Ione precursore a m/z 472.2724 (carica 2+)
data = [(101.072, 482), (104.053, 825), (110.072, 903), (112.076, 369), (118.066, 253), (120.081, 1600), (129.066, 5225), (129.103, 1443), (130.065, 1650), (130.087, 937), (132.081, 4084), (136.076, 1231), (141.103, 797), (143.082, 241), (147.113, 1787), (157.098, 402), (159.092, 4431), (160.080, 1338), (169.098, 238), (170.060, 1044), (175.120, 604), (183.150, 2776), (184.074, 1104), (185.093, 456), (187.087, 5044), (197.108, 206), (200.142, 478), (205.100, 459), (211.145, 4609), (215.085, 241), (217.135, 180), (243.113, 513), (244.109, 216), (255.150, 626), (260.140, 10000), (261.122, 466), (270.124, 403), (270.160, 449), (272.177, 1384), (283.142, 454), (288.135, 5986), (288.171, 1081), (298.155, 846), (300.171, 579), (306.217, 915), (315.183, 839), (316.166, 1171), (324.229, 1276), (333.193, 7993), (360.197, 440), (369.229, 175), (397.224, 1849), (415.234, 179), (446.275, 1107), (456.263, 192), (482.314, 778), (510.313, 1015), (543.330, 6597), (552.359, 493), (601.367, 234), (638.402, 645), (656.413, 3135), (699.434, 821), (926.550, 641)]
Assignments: 129.103 y1-H2O | 130.087 y1-NH3 | 147.113 y1 | 159.092 immonium W | 183.150 LP-CO internal | 211.145 LP internal | 260.140 a2 | 270.124 b2-H2O | 272.177 WL-CO internal | 288.135 b2 | 300.171 WL internal | 315.183 y2-H2O | 316.166 y2-NH3 | 324.229 LPL internal | 333.193 y2 | 397.224 WLP internal | 446.275 y3 | 543.330 y4 | 656.413 y5
Proposed peptide: TWLPLWK [very strong, 99%]
Modified residues: none
Elemental formula: C49H70N10O9
Calculated mass: 942.5327 Da
Mass error: -2.6 ppm
Matched intensity: 59%
Cleavages seen: 5 of 6
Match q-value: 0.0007
Protein match: N-acetyltransferase domain-containing protein (NCU08390, Q7SD61)
Species: Neurospora crassa
Neutral mass: 942.530 Da

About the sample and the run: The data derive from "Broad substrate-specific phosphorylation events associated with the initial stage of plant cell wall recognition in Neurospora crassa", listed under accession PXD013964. Taxonomy: Neurospora crassa. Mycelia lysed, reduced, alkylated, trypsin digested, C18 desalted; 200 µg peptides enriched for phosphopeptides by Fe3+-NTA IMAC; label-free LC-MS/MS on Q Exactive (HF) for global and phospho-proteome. The sample: strain: FGSC 2489; genotype: wild type; medium: Vogel's salts, pre-grown on 2% sucrose; treatment: cellobiose; dose: 0.5%; time: 2 minute. Proteolysis: trypsin.